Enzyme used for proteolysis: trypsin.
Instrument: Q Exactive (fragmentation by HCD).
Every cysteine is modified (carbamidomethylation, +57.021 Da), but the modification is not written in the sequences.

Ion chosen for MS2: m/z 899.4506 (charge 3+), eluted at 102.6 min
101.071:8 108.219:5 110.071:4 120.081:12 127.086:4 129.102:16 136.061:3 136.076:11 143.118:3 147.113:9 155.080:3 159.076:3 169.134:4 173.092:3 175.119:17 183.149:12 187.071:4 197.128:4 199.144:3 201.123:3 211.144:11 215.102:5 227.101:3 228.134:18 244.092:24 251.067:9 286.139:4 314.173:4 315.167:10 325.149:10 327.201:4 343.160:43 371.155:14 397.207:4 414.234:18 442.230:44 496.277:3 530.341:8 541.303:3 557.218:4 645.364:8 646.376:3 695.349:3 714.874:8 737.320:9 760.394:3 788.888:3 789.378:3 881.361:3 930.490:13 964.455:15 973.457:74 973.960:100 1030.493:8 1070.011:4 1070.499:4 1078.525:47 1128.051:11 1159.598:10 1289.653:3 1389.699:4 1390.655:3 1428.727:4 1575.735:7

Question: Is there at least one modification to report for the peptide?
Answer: Negative.

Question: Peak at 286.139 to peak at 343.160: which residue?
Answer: The interval measures 57.021 and matches glycine (G), residue mass 57.021.

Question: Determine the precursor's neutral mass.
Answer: 2695.330 Da = 3 × (m/z − 1.00728).

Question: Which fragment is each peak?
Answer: y1 = 175.119, y4 = 530.341, y5 = 645.364, y6 = 760.394, y8 = 930.490, y10 = 1159.598, y12 = 1389.699, y12²⁺ = 695.349, y14 = 1575.735, y18²⁺ = 973.457, y20²⁺ = 1078.525, y21²⁺ = 1128.051, b2 = 215.102, b3 = 286.139, b4 = 343.160, b5 = 442.230, b6 = 541.303, y18-H2O²⁺ = 964.455, y20-NH3²⁺ = 1070.011, b4-H2O = 325.149, b14-H2O = 1289.653, a4 = 315.167, a5 = 414.234, internal PG-CO = 127.086, internal PG = 155.080, internal GT = 159.076, internal VP-CO = 169.134, internal PL-CO = 183.149, internal DA = 187.071, internal VP = 197.128, internal VV = 199.144, internal PL = 211.144, internal LN = 228.134, internal DAG = 244.092, internal AGVV = 327.201, internal PGTD = 371.155, internal PGTDGE = 557.218, immonium Q = 101.071, y18²⁺+i = 973.960

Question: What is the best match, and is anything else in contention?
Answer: VDAGVVPLPGTDGETETQGIDDLNKR
Confidence: near certain